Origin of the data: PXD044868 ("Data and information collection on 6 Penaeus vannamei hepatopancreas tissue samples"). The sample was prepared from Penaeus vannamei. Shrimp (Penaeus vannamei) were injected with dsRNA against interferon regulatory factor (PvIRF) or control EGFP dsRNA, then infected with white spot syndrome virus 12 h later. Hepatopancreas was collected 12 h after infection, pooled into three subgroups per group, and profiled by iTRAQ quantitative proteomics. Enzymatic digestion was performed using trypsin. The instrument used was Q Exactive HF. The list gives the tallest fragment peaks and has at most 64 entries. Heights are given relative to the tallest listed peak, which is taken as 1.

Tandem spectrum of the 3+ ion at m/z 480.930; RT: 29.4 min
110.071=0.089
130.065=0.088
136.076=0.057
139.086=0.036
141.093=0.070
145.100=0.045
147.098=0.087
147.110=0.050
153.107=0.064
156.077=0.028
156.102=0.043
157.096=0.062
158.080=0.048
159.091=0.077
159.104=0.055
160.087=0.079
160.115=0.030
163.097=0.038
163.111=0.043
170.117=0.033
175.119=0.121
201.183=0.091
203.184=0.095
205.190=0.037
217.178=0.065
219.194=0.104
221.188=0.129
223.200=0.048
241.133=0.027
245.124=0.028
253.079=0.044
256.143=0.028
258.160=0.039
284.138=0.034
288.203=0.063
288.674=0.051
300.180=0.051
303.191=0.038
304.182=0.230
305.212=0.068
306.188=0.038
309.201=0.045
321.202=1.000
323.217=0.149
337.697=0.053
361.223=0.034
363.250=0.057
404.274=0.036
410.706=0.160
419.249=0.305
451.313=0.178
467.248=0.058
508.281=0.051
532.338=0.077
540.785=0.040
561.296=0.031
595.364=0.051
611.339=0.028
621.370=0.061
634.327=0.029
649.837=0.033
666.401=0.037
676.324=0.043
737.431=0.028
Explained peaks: y(1) +R 175.12, y(3) +VS 361.22, y(4) +F 508.28, y(5) +L 621.37, b(2)^2+ +(+304.21)-RD 288.67, b(4)^2+ +ED 410.71, b(5)^2+ +L 467.25, b(6)^2+ +F 540.79, y(2)-NH3 245.12, cleaved tag 305.21
ID: (+304.21)-RDEDLFVSR (confidence 90%)
Chemical formula: C55[13C]7H101N18[15N]O20
Share of listed intensity explained: 13%
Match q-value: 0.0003